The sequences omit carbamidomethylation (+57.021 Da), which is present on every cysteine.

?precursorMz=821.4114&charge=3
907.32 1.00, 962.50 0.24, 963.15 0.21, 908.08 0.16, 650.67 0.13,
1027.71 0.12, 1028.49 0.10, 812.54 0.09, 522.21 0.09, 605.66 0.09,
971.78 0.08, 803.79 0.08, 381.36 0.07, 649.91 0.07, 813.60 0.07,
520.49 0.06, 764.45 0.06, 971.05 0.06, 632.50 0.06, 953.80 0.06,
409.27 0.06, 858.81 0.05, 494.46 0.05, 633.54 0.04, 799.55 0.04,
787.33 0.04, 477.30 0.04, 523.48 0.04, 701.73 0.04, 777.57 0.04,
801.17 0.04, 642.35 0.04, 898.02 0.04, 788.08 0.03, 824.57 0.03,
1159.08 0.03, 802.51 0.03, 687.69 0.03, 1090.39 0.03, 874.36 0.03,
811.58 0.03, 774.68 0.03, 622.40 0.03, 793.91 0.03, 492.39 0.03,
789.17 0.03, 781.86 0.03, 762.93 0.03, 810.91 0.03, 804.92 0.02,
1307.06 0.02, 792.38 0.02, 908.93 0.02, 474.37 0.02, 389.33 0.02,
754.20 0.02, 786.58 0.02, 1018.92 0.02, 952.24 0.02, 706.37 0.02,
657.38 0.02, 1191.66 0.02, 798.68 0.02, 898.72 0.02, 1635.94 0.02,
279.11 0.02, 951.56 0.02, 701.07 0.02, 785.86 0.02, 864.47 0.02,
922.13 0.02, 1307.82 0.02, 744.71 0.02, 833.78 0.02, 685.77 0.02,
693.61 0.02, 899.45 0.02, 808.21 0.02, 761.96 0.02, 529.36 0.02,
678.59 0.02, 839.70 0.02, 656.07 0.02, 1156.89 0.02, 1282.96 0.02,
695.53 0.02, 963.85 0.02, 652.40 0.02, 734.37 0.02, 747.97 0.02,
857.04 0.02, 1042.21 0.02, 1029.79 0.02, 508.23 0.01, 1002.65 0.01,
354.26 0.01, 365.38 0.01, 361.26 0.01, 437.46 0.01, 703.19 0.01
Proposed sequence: GFGFIQPDNGGTDVFVHISAVER
Probability: 0.99
Runners-up: n/a
Theoretical neutral mass: 2461.2026 Da; Precursor error: +4.0 ppm; Explained intensity: 31%; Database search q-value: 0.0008; Observed mass: 2461.212 Da
Marked peaks:
- b4+, 409.27
- y4+, 474.37
- b5+, 522.21
- y6-NH3+, 657.38
- y15++, 801.17
- y7+, 811.58
- y17++, 907.32
- y18++, 971.05
- y19++, 1027.71
- b11+, 1090.39
- b12+, 1191.66

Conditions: Enzyme: trypsin. Spectra from LTQ Orbitrap Elite. Fragment tolerance: 0.5 m/z.